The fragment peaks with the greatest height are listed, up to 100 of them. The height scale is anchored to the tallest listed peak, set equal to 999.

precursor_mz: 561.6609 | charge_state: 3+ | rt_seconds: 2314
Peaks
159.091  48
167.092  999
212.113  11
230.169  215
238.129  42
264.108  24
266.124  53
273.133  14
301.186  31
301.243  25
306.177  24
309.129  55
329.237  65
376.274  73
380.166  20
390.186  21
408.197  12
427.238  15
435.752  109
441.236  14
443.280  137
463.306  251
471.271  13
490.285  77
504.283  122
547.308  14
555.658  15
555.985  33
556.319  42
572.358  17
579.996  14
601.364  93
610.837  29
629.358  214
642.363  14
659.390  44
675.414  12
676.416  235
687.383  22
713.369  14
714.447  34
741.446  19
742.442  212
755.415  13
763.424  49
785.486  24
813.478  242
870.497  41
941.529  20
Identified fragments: 376.274 y1 +K(tmt), 463.306 y2 +S, 676.416 y4 +NV, 870.497 y5 +H(cam), 435.752 y5++, 941.529 y6 +A, 471.271 y6++, 329.237 b1 +(tmt)-V, 443.280 b2 +N, 629.358 b3 +W, 742.442 b4 +L, 813.478 b5 +A, 504.283 b6++ +H(cam), 610.837 b8++ +NV, 659.390 y4-NH3, 427.238 y5-NH3++, 301.243 a1, 601.364 a3, 714.447 a4, 785.486 a5, 555.658 parent-H2O+++, 555.985 parent-NH3+++, 238.129 internal-AH(cam)-CO, 266.124 internal-AH(cam), 309.129 internal-H(cam)N, 380.166 internal-AH(cam)N, 408.197 internal-H(cam)NV, 159.091 immonium W, 230.169 tag ion, 556.319 parent-NH3+++ isotope
First choice: (tmt)-VNWLAH(cam)NVSK(tmt)
Probability: 0.90
PTMs: a TMT 6/10/11-plex tag on the N-terminus, carbamidomethylation on H6 and a TMT 6/10/11-plex tag on K10
Formula: C71[13C]8H125N19[15N]2O19
Calculated monoisotopic mass: 1681.9670 Da
Precursor mass error: -3.6 ppm
Share of listed intensity explained: 64%

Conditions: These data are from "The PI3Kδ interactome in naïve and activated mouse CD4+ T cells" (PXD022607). The sample is from Mus musculus. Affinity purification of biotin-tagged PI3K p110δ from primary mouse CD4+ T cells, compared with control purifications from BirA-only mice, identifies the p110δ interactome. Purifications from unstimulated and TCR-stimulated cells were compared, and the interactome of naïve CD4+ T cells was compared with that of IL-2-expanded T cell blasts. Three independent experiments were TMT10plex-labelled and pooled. Experimental condition: material: CD4+ T cell blasts; extract: streptavidin affinity purification; mixed: p110δ-AviTag vs control pull-down, unstimulated vs TCR-stimulated. Enzymatic digestion was performed using trypsin. Setup: Q Exactive Plus, HCD.